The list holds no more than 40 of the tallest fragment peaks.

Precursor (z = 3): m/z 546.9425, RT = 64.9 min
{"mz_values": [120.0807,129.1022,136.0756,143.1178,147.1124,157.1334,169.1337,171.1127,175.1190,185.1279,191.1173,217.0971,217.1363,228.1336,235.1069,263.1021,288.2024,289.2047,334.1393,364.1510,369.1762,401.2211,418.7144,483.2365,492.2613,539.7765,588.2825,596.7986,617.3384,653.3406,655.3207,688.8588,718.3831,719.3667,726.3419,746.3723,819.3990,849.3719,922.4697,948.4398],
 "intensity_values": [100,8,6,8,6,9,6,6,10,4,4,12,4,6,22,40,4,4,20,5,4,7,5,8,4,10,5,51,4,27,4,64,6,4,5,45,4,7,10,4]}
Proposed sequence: FDAINLESTETSRR
Posterior probability: 0.99
Mods: none | Molecular formula: C68H111N21O26 | Calculated monoisotopic mass: 1637.8009 Da | Error: +2.9 ppm | Share of listed intensity explained: 78% | Bond coverage: 8 of 13 | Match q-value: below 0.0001 | Measured neutral mass: 1637.806 Da
Ions assigned: 120.0807 imm F; 688.8588 y12(2+); 596.7986 y10(2+); 746.3723 y13(2+); 263.1021 b2; 653.3406 y11(2+); 235.1069 a2; 334.1393 b3; 175.1190 y1; 539.7765 y9(2+); 157.1334 internal-AI-CO; 483.2365 y8(2+); 401.2211 y3-NH3; 228.1336 internal-IN; 418.7144 y7(2+); 588.2825 y10-NH3(2+); 819.3990 y7-NH3; 185.1279 internal-AI; 948.4398 y8-NH3

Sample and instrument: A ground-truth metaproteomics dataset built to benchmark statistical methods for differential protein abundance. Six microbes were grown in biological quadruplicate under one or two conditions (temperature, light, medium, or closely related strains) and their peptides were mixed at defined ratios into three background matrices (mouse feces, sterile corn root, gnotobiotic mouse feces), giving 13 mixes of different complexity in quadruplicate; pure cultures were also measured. Proteolysis was carried out with trypsin. Acquisition: HCD on Orbitrap Exploris 480.